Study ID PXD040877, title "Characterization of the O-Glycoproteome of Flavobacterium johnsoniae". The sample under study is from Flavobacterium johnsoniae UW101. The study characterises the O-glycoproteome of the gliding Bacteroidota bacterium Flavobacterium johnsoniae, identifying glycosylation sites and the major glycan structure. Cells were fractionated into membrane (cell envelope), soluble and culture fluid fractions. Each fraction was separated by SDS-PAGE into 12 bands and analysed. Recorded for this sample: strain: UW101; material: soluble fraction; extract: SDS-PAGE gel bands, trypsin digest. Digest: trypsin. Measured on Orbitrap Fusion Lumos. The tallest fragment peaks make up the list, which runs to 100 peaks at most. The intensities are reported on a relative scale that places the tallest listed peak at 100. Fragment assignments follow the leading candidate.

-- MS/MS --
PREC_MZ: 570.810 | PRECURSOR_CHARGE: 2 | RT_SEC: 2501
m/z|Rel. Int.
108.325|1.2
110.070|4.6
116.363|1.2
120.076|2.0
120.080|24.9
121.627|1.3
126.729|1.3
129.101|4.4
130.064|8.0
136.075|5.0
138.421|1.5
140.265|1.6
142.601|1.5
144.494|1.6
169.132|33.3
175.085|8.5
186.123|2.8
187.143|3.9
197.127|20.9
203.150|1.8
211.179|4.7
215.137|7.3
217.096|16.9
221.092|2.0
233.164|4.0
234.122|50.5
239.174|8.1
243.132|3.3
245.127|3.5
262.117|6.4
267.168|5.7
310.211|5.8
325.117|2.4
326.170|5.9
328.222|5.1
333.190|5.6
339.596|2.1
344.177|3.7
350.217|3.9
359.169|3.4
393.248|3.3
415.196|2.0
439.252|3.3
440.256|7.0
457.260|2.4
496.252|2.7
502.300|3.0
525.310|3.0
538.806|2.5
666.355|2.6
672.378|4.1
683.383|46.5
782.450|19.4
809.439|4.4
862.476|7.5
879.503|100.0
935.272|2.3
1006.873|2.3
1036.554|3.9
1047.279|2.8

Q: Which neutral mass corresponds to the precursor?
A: Take the m/z, subtract 1.00728, multiply what remains by 2, and you get 1139.605 Da.

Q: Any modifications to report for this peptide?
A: Yes, the peptide carries dimethylation on R9.

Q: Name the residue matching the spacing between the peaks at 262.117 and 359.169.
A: It works out to 97.052, which fits proline (P) (residue mass 97.053).

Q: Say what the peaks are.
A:
y(1): 203.15
y(2): 350.22
y(5): 683.38
y(6): 782.45
y(7): 879.50
y(7)(2+): 440.26
b(2): 262.12
b(3): 359.17
y(1)-NH3: 186.12
y(2)-NH3: 333.19
y(3)-NH3: 496.25
y(5)-NH3: 666.36
y(7)-NH3: 862.48
a(2): 234.12
PV-CO internal: 169.13
PV internal: 197.13
GY internal: 221.09
FP internal: 245.13
PVL internal: 310.21
imm(F): 120.08
imm(Y): 136.08

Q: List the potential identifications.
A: NFPVLGYFR[Dimethyl]
Confidence in the match: fairly confident

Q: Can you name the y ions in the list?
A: y1, y2, y5, y6 and y7.

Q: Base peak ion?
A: Ion y(7) is the peak at m/z 879.503: the last 7 residues (PVLGYFR), charge 1+.